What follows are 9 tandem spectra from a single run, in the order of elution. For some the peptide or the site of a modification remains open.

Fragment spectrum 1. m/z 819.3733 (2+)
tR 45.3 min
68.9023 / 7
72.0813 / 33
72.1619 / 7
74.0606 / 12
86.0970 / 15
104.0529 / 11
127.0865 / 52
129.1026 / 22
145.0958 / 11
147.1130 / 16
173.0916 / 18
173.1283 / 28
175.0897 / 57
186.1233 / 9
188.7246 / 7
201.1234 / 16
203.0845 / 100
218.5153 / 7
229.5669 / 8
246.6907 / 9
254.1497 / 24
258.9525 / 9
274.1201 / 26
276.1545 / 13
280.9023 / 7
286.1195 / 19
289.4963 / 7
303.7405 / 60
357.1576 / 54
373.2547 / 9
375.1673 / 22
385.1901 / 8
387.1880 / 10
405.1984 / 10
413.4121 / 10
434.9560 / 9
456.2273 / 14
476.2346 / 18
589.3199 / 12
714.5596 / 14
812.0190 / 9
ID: AMATVTDDGADLAEEK picked at isotope +1
Probability correct: 99%
Assignments:
m/z 147.1130: y1
m/z 276.1545: y2
m/z 405.1984: y3
m/z 476.2346: y4
m/z 589.3199: y5
m/z 203.0845: b2
m/z 274.1201: b3
m/z 375.1673: b4
m/z 129.1026: y1-H2O
m/z 387.1880: y3-H2O
m/z 357.1576: b4-H2O
m/z 456.2273: b5-H2O
m/z 175.0897: a2
m/z 145.0958: int. AT-CO
m/z 173.0916: int. AT
m/z 173.1283: int. TV-CO
m/z 201.1234: int. TV
m/z 72.0813: V immonium
m/z 74.0606: T immonium
m/z 86.0970: L/I immonium
m/z 104.0529: M immonium

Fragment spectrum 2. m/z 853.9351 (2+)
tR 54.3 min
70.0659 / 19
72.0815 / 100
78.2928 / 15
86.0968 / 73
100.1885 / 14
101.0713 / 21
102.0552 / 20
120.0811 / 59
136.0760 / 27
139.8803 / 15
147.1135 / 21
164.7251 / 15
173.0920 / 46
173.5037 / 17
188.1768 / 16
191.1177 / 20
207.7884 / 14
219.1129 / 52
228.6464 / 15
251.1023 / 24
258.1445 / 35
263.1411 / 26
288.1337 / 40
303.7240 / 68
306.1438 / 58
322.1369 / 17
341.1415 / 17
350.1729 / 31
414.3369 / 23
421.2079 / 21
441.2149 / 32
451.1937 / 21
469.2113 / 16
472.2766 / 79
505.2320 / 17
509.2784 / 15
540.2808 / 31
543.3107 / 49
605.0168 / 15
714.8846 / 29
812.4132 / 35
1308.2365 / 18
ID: FASYVVVEPGDAPVEK
Probability correct: 90%
Assignments:
m/z 147.1135: y1
m/z 472.2766: y4
m/z 543.3107: y5
m/z 812.4132: y8
m/z 219.1129: b2
m/z 306.1438: b3
m/z 469.2113: b4
m/z 258.1445: y2-H2O
m/z 288.1337: b3-H2O
m/z 451.1937: b4-H2O
m/z 191.1177: a2
m/z 441.2149: a4
m/z 251.1023: int. SY
m/z 263.1411: int. YV
m/z 322.1369: int. ASY
m/z 350.1729: int. SYV
m/z 421.2079: int. ASYV
m/z 70.0659: P immonium
m/z 72.0815: V immonium
m/z 102.0552: E immonium
m/z 120.0811: F immonium
m/z 136.0760: Y immonium

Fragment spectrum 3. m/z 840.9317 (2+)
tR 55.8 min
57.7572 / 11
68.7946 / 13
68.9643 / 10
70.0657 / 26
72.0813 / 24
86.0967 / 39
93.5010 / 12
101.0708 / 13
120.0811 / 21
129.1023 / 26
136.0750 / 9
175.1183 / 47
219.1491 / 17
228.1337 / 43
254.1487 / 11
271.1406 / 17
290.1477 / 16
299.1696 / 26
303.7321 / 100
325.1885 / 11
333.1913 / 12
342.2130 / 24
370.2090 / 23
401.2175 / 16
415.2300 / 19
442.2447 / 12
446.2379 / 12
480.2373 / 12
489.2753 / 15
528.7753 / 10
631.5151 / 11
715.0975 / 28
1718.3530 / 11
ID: GVAAAFALGASGVQM(+15.99)GTR picked at isotope +1
Probability correct: 30%
Assignments:
m/z 175.1183: y1
m/z 333.1913: y3
m/z 228.1337: b3
m/z 299.1696: b4
m/z 370.2090: b5
m/z 129.1023: a2
m/z 342.2130: a5
m/z 290.1477: int. AAF
m/z 72.0813: V immonium
m/z 86.0967: L/I immonium
m/z 101.0708: Q immonium
m/z 120.0811: F immonium

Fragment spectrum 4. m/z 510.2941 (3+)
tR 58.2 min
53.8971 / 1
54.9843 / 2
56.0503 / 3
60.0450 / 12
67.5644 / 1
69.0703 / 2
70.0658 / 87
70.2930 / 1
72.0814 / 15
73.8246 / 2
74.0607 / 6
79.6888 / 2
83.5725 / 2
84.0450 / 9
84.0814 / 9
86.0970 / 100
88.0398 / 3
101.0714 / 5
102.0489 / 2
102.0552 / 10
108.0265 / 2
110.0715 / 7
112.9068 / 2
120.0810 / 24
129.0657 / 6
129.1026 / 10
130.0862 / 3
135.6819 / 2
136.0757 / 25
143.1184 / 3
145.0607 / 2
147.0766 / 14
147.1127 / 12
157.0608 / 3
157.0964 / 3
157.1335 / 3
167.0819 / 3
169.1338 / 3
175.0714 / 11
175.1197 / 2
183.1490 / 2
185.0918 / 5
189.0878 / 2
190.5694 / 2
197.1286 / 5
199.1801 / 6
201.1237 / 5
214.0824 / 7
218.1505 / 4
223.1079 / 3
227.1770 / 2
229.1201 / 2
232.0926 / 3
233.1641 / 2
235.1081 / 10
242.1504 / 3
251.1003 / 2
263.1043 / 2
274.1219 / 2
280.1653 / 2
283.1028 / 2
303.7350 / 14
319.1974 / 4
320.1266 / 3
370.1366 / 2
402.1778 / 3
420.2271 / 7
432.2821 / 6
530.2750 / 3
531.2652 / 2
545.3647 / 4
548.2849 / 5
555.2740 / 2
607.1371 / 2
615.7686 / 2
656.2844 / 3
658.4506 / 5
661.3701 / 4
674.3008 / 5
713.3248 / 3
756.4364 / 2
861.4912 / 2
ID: DDKVDTPVLILTAK picked at isotope +1
Probability correct: 90%
Assignments:
m/z 147.1127: y1
m/z 74.0607: y1++
m/z 218.1505: y2
m/z 319.1974: y3
m/z 432.2821: y4
m/z 545.3647: y5
m/z 658.4506: y6
m/z 674.3008: b6
m/z 129.1026: y1-H2O
m/z 130.0862: y1-NH3
m/z 201.1237: y2-NH3
m/z 656.2844: b6-H2O
m/z 88.0398: a1
m/z 169.1338: int. PV-CO
m/z 197.1286: int. PV
m/z 199.1801: int. LI-CO
m/z 227.1770: int. LI
m/z 70.0658: P immonium
m/z 72.0814: V immonium
m/z 84.0814: K-NH3 immonium
m/z 86.0970: L/I immonium

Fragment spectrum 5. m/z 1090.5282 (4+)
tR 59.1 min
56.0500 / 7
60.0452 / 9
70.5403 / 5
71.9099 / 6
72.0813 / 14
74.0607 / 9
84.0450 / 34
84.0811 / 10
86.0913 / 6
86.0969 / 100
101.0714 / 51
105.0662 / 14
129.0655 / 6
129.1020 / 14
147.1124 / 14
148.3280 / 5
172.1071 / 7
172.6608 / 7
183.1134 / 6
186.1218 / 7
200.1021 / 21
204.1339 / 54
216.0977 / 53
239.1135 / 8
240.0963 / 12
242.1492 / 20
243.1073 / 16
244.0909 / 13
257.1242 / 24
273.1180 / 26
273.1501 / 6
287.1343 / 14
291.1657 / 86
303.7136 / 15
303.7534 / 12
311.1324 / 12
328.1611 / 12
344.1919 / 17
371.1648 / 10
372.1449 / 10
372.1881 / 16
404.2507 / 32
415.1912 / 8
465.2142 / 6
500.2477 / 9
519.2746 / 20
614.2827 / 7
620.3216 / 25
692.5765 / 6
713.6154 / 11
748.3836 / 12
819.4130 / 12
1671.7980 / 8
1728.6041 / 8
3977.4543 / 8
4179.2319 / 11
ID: SQGVQNEINQDDSLSQAQIDQQTATNQQVLQQAQTDLSGK picked at isotope +2
Probability correct: 85%
Assignments:
m/z 147.1124: y1
m/z 74.0607: y1++
m/z 204.1339: y2
m/z 291.1657: y3
m/z 404.2507: y4
m/z 519.2746: y5
m/z 620.3216: y6
m/z 748.3836: y7
m/z 819.4130: y8
m/z 216.0977: b2
m/z 273.1180: b3
m/z 372.1881: b4
m/z 500.2477: b5
m/z 614.2827: b6
m/z 129.1020: y1-H2O
m/z 186.1218: y2-H2O
m/z 60.0452: a1
m/z 344.1919: a4
m/z 172.1071: int. QA-CO
m/z 200.1021: int. QA
m/z 242.1492: int. QI
m/z 243.1073: int. QN
m/z 244.0909: int. NE
m/z 257.1242: int. QQ
m/z 287.1343: int. SQA
m/z 328.1611: int. QAQ
m/z 371.1648: int. NQQ
m/z 415.1912: int. SQAQ
m/z 72.0813: V immonium
m/z 84.0450: E-H2O immonium
m/z 84.0811: K-NH3 immonium
m/z 86.0969: L/I immonium
m/z 101.0714: Q immonium

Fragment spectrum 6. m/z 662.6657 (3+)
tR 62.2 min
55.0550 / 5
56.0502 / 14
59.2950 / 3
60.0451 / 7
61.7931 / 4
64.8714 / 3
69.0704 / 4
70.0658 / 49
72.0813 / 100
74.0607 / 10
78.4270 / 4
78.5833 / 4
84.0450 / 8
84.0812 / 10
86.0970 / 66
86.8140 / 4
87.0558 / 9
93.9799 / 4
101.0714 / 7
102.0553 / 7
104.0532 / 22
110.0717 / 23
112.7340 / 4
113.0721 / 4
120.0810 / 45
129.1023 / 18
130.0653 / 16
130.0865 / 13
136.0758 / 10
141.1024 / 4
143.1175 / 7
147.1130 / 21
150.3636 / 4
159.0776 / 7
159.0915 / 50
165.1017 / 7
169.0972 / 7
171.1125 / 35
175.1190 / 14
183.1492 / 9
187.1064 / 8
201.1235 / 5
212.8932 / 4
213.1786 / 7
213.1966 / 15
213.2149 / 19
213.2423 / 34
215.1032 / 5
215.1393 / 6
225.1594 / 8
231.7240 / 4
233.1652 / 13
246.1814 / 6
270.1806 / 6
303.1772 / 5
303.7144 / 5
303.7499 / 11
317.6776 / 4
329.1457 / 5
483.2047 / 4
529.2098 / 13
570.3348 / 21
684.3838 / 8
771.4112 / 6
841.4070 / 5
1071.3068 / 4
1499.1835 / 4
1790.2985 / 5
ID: VAVPAMNDVMWSNPAVQR picked at isotope +1
Probability correct: 75%
Assignments:
m/z 175.1190: y1
m/z 303.1772: y2
m/z 570.3348: y5
m/z 684.3838: y6
m/z 771.4112: y7
m/z 171.1125: b2
m/z 270.1806: b3
m/z 143.1175: a2
m/z 329.1457: int. NDV
m/z 529.2098: int. PAMND
m/z 60.0451: S immonium
m/z 70.0658: P immonium
m/z 72.0813: V immonium
m/z 84.0450: Q-NH3 immonium
m/z 87.0558: N immonium
m/z 101.0714: Q immonium
m/z 104.0532: M immonium
m/z 159.0915: W immonium

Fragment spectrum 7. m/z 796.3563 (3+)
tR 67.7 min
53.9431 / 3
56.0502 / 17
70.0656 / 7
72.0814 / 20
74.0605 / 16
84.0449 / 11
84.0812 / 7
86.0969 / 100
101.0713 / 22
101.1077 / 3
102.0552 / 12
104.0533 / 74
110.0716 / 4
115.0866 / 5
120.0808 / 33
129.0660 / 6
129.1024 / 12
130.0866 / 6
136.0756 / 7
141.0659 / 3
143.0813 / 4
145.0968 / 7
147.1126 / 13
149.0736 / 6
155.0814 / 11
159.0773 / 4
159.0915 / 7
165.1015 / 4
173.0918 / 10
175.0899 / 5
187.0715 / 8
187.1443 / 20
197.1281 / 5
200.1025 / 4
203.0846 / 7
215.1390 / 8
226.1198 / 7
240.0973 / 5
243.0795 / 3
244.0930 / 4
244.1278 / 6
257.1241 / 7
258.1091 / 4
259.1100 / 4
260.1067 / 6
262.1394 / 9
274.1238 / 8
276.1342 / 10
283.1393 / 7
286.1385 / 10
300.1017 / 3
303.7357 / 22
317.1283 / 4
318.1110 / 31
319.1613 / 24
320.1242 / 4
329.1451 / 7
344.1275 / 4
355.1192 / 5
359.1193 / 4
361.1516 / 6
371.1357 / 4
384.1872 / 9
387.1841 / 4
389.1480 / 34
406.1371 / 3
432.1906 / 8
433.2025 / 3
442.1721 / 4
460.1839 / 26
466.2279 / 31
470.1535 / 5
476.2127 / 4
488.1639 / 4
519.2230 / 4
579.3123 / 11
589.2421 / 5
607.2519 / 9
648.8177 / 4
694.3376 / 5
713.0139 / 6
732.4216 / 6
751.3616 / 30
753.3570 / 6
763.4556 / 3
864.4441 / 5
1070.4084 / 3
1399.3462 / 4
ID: ADMAAFQQDDEGAATLGDIFGDK picked at isotope +1
Probability correct: 99%
Assignments:
m/z 147.1126: y1
m/z 74.0605: y1++
m/z 262.1394: y2
m/z 319.1613: y3
m/z 466.2279: y4
m/z 579.3123: y5
m/z 694.3376: y6
m/z 751.3616: y7
m/z 864.4441: y8
m/z 187.0715: b2
m/z 318.1110: b3
m/z 389.1480: b4
m/z 460.1839: b5
m/z 607.2519: b6
m/z 129.1024: y1-H2O
m/z 130.0866: y1-NH3
m/z 244.1278: y2-H2O
m/z 300.1017: b3-H2O
m/z 371.1357: b4-H2O
m/z 442.1721: b5-H2O
m/z 589.2421: b6-H2O
m/z 159.0773: a2
m/z 361.1516: a4
m/z 432.1906: a5
m/z 115.0866: int. AA-CO
m/z 129.0660: int. GA
m/z 143.0813: int. AA
m/z 145.0968: int. AT-CO
m/z 155.0814: int. AT-H2O
m/z 173.0918: int. AT
m/z 175.0899: int. MA-CO
m/z 187.1443: int. TL-CO
m/z 197.1281: int. TL-H2O
m/z 200.1025: int. GAA
m/z 203.0846: int. MA
m/z 215.1390: int. TL
m/z 240.0973: int. EGA-H2O
m/z 244.0930: int. QD
m/z 257.1241: int. QQ
m/z 258.1091: int. EGA
m/z 274.1238: int. MAA
m/z 276.1342: int. FQ
m/z 286.1385: int. LGD
m/z 320.1242: int. FGD
m/z 329.1451: int. EGAA
m/z 359.1193: int. QDD
m/z 387.1841: int. TLGD
m/z 488.1639: int. QDDE
m/z 84.0449: E-H2O immonium
m/z 84.0812: K-NH3 immonium
m/z 86.0969: L/I immonium
m/z 101.0713: Q immonium
m/z 101.1077: K immonium
m/z 102.0552: E immonium
m/z 104.0533: M immonium
m/z 120.0808: F immonium

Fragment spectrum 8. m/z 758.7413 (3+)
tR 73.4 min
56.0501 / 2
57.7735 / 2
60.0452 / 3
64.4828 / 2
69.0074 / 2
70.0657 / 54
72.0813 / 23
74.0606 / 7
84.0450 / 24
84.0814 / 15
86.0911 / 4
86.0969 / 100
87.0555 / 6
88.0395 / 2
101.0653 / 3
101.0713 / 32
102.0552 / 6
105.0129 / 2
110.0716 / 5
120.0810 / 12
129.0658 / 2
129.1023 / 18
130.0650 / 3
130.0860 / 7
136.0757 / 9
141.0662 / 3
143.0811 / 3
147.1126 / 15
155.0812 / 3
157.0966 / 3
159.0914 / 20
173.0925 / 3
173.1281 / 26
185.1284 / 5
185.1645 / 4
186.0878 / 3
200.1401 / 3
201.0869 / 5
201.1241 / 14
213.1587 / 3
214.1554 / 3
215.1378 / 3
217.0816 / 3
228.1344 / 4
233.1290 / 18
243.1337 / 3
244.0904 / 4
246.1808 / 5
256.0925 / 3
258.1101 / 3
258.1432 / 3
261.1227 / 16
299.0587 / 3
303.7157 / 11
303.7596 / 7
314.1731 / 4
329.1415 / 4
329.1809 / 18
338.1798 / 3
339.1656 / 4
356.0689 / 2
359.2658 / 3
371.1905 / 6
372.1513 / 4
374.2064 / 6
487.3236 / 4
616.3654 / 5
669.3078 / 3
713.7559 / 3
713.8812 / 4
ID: SIQINEQSAPYLAELEQIVK picked at isotope +1
Probability correct: 65%
Assignments:
m/z 147.1126: y1
m/z 74.0606: y1++
m/z 246.1808: y2
m/z 359.2658: y3
m/z 487.3236: y4
m/z 616.3654: y5
m/z 201.1241: b2
m/z 329.1809: b3
m/z 129.1023: y1-H2O
m/z 130.0860: y1-NH3
m/z 60.0452: a1
m/z 173.1281: a2
m/z 173.0925: int. AE-CO
m/z 185.1284: int. LA
m/z 185.1645: int. IV-CO
m/z 200.1401: int. IN-CO
m/z 201.0869: int. AE
m/z 213.1587: int. IV
m/z 215.1378: int. EL-CO
m/z 228.1344: int. IN
m/z 233.1290: int. PY-CO
m/z 243.1337: int. EL
m/z 244.0904: int. NE
m/z 258.1101: int. EQ
m/z 261.1227: int. PY
m/z 314.1731: int. LAE
m/z 371.1905: int. LEQ
m/z 372.1513: int. NEQ
m/z 374.2064: int. PYL
m/z 70.0657: P immonium
m/z 72.0813: V immonium
m/z 84.0450: E-H2O immonium
m/z 84.0814: K-NH3 immonium
m/z 86.0969: L/I immonium
m/z 87.0555: N immonium
m/z 101.0713: Q immonium
m/z 102.0552: E immonium
m/z 136.0757: Y immonium

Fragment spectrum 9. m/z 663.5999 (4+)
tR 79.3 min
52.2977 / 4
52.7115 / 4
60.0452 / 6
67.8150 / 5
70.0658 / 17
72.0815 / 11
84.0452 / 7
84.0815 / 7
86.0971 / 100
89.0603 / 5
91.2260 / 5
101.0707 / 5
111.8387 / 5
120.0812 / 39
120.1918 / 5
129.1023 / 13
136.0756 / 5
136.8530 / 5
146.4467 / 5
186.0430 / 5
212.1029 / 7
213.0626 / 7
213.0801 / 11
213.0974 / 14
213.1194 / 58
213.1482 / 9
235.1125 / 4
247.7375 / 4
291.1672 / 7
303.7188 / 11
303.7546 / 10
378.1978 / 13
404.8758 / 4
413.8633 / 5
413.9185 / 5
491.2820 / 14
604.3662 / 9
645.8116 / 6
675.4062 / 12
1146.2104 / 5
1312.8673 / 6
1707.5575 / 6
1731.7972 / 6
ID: QLTIQGSFINPNAFEDSLALLSSGK picked at isotope +1
Probability correct: 60%
Assignments:
m/z 291.1672: y3
m/z 378.1978: y4
m/z 491.2820: y5
m/z 604.3662: y6
m/z 675.4062: y7
m/z 129.1023: y1-H2O
m/z 101.0707: a1
m/z 212.1029: int. NP
m/z 60.0452: S immonium
m/z 70.0658: P immonium
m/z 84.0452: E-H2O immonium
m/z 84.0815: K-NH3 immonium
m/z 86.0971: L/I immonium
m/z 120.0812: F immonium

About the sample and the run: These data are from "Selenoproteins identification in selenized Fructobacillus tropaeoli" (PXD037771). Sample source (organism): Fructobacillus tropaeoli. The sample: strain: CRL 2034; material: cell-free extract; medium: MRSf; time: 24 h growth; extract: size-exclusion chromatography selenium peak fraction, trypsin digest. Cleaved with trypsin. Precursors were fragmented using HCD; instrument: Q Exactive HF.